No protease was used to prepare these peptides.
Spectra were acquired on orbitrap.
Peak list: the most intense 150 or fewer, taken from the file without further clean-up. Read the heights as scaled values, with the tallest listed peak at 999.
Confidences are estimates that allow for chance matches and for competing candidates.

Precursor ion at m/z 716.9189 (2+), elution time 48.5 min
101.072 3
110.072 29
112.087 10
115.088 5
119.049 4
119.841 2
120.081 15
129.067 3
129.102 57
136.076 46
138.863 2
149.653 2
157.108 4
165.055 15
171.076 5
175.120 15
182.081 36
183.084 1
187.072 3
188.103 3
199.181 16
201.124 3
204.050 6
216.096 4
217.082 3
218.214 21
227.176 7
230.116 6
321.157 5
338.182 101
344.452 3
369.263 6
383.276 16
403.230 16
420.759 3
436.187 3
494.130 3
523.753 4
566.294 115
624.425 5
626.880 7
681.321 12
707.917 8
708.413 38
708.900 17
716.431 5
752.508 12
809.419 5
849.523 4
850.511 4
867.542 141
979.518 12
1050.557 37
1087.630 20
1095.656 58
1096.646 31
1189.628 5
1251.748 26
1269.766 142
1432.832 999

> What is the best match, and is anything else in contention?
IIRAGIKDIDRY
Reliability: 0.99

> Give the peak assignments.
1432.832 precursor; 867.542 b8; 566.294 y4; 338.182 y2; 1095.656 b10; 136.076 imm(Y); 1050.557 y9; 182.081 y1; 1251.748 b11; 199.181 a2; 383.276 b3; 681.321 y5; 979.518 y8; 752.508 b7; 112.087 imm(R-NH3); 707.917 precursor-H2O++; 227.176 b2; 809.419 y6; 1189.628 y10-NH3; 321.157 y2-NH3; 624.425 b6; 849.523 b8-H2O; 850.511 b8-NH3; 436.187 y3-NH3; 183.084 y1 isotope